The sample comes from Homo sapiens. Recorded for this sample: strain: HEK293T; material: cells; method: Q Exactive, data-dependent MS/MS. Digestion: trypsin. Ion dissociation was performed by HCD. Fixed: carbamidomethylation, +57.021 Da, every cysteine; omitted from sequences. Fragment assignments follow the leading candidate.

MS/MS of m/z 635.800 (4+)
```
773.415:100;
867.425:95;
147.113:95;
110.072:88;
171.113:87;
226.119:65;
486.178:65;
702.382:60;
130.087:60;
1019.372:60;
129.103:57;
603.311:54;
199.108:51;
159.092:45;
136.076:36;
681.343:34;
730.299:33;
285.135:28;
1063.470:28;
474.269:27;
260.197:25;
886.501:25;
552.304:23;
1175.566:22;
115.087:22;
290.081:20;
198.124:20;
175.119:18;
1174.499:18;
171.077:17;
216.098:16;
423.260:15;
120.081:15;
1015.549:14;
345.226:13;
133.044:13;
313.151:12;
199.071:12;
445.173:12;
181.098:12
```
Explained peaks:
147.113: y1
260.197: y2
423.260: y3
552.304: y4
681.343: y5
867.425: y6
199.108: b2
129.103: y1-H2O
130.087: y1-NH3
181.098: b2-H2O
171.113: a2
198.124: internal-PQ-CO
216.098: internal-QS
226.119: internal-PQ
285.135: internal-FH
313.151: internal-PQS
445.173: internal-WEE
110.072: imm H
120.081: imm F
136.076: imm Y
159.092: imm W
Candidate: TPQSSTSSVQRDDFHWEEYLK 90%
Mods: none
Formula: C111H162N30O39
Matched intensity: 59%
Cleavages seen: 7 of 20
Protein: Sex comb on midleg-like protein 2 (SCML2, Q9UQR0)
Position in protein: 20-40
Taxon: Homo sapiens